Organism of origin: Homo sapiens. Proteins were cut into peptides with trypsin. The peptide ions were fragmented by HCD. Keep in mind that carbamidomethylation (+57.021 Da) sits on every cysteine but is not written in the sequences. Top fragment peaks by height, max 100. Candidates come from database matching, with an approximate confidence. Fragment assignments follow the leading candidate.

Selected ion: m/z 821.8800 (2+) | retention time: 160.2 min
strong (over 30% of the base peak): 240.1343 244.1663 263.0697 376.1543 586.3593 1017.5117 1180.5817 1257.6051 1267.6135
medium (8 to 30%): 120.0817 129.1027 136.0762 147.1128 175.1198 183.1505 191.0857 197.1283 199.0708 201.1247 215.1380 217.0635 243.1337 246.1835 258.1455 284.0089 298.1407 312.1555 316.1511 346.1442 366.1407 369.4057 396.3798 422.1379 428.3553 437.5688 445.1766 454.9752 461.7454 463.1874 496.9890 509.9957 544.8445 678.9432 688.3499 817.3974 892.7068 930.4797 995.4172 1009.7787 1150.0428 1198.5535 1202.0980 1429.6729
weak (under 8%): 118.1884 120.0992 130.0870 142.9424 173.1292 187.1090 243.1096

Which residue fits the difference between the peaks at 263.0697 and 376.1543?
Between the peaks lies a gap of 113.0846, matching leucine or isoleucine (L/I), for which the residue mass is 113.0841.

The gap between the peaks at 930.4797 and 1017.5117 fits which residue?
The difference is 87.0320, which corresponds to serine (S), residue mass 87.0320.

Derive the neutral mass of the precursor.
The calculation (m/z − 1.00728) × 2 returns 1641.745 Da.

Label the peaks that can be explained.
147.11 is y1, 244.17 is y2, 688.35 is y6, 817.40 is y7, 930.48 is y8, 1017.51 is y9, 1180.58 is y10, 1267.61 is y11, 263.07 is b2, 376.15 is b3, 463.19 is b4, 129.10 is y1-H2O, 130.09 is y1-NH3, 199.07 is b2-CH4SO, 312.16 is b3-CH4SO, 445.18 is b4-H2O, 173.13 is internal LS-CO, 201.12 is internal LS, 215.14 is internal LE-CO, 243.13 is internal LE, 298.14 is internal DLS-H2O, 316.15 is internal DLS, 136.08 is Y immonium

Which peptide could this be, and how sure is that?
M[Oxidation]DLSYSLESIEDPK, 99%

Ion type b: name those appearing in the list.
b2, b3 and b4.

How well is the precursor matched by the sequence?
The expected m/z is 821.8795, making the error +0.7 ppm.

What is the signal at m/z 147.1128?
You are looking at y1 at m/z 147.1128, which corresponds to the last residue (K), charge 1+.